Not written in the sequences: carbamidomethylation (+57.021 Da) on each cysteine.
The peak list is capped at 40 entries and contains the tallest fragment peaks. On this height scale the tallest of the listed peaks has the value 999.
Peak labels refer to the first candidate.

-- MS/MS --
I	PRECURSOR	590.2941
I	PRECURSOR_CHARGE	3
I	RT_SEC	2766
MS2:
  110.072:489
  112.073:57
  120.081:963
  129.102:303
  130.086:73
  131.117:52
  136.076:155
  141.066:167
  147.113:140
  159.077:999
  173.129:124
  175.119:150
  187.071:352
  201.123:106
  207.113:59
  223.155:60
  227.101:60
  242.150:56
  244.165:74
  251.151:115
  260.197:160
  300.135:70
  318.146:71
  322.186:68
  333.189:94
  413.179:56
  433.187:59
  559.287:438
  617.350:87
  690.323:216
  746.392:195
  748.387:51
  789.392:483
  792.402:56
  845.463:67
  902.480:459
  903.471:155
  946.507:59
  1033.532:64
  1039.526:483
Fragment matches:
immonium H	110.072
a2	159.077
y1	175.119
b2	187.071
internal-LH-CO	223.155
internal-PE	227.101
internal-LH	251.151
internal-ALH	322.186
y3	333.189
y5	559.287
y6	690.323
y14++	748.387
y7	789.392
y8	902.480
y9	1039.526
Leading candidate: DASGNTALHLVMPEASR, probability 99%
Mods: none; Chemical formula: C73H121N23O26S; Calculated monoisotopic mass: 1767.8574 Da; Mass error: +1.7 ppm; Matched intensity: 57%; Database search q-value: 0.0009; Source protein: Ankyrin repeat-containing protein (TPE_0240, S6A2J8); Residues: 309-325; Precursor neutral mass: 1767.860 Da
Probable co-eluting peptide: FSTVEIEDLK/2 at m/z 590.81, with y1 147.113, y2 260.197, y5 617.350, y6 746.392, y7 845.463, y8 946.507

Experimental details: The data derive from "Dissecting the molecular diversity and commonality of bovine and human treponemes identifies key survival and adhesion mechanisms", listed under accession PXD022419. Experimental condition: organism: Treponema pedis; material: cell pellet. Protein cleavage by trypsin. Instrument = Q Exactive.